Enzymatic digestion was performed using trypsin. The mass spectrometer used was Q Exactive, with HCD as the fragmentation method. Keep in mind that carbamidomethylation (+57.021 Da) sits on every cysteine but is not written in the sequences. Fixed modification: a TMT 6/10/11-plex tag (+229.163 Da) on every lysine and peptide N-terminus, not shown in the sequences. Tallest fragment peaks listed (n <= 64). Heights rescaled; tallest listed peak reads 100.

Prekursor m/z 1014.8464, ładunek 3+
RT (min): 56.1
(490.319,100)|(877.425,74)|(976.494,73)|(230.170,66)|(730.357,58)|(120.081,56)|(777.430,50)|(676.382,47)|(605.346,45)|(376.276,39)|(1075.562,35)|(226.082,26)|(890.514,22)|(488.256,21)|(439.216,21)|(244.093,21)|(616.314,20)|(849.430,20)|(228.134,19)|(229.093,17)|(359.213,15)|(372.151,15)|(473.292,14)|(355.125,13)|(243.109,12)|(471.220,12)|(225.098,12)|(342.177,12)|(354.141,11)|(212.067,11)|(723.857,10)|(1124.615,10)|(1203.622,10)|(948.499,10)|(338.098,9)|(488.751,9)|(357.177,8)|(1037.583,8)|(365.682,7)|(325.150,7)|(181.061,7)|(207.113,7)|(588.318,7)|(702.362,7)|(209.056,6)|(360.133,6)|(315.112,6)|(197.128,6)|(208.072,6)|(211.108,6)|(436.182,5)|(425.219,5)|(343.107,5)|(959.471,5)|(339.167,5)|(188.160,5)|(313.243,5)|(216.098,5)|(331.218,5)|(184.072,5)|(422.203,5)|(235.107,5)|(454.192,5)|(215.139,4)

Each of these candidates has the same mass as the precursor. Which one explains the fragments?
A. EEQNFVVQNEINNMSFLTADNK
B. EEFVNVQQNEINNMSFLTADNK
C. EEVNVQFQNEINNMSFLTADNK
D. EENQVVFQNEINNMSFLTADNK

A, EEQNFVVQNEINNMSFLTADNK.

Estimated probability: 0.99
Labelled peaks: 120.081 (imm F) | 197.128 (int(LT-H2O)) | 207.113 (int(SF-CO)) | 215.139 (int(LT)) | 216.098 (int(NE-CO)) | 226.082 (int(NE-H2O)) | 228.134 (int(VQ)) | 229.093 (int(NN)) | 230.170 (whole tag) | 235.107 (int(SF)) | 243.109 (int(QN)) | 244.093 (int(NE)) | 331.218 (a1+) | 339.167 (int(NEI-H2O)) | 342.177 (int(VQN)) | 354.141 (int(EQN-H2O)) | 357.177 (int(NEI)) | 359.213 (b1+) | 360.133 (int(NNM)) | 372.151 (int(EQN)) | 376.276 (y1+) | 471.220 (int(VQNE)) | 473.292 (y2-NH3+) | 488.256 (b2+) | 490.319 (y2+) | 588.318 (a3+) | 605.346 (y3+) | 616.314 (b3+) | 676.382 (y4+) | 702.362 (a4+) | 730.357 (b4+) | 777.430 (y5+) | 849.430 (a5+) | 877.425 (b5+) | 890.514 (y6+) | 948.499 (a6+) | 959.471 (b6-NH3+) | 976.494 (b6+) | 1037.583 (y7+) | 1075.562 (b7+) | 1124.615 (y8+) | 1203.622 (b8+)